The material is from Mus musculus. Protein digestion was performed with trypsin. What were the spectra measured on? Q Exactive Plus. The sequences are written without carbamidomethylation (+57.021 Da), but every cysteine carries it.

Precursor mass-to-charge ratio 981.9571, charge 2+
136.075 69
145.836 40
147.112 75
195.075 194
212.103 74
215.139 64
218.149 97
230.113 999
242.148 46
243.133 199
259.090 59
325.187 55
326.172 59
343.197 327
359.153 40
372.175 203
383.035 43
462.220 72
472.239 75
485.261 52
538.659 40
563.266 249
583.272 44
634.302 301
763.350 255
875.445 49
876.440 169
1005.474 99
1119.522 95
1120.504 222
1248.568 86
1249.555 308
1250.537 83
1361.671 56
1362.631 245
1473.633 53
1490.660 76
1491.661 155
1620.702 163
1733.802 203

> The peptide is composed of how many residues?
17 amino acid residues.

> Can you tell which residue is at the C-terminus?
Lysine (K)

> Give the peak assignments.
147.112 = y1 +K, 218.149 = y2 +A, 462.220 = y4 +ED, 563.266 = y5 +T, 634.302 = y6 +A, 763.350 = y7 +Q[+0.9840], 876.440 = y8 +L, 1005.474 = y9 +E, 1120.504 = y10 +D, 1249.555 = y11 +E, 1362.631 = y12 +L, 1491.661 = y13 +E, 1620.702 = y14 +E, 1733.802 = y15 +L, 230.113 = b2 +TQ, 343.197 = b3 +L, 472.239 = b4 +E, 1473.633 = y13-H2O, 212.103 = b2-H2O, 325.187 = b3-H2O, 326.172 = b3-NH3, 583.272 = b5-H2O, 215.139 = internal LE-CO, 242.148 = internal QL, 243.133 = internal LE, 259.090 = internal EE, 372.175 = internal LEE, 485.261 = internal LEEL

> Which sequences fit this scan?
TQLEELEDELQ[+0.9840]ATEDAK (99%)

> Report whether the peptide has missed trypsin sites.
Zero missed sites.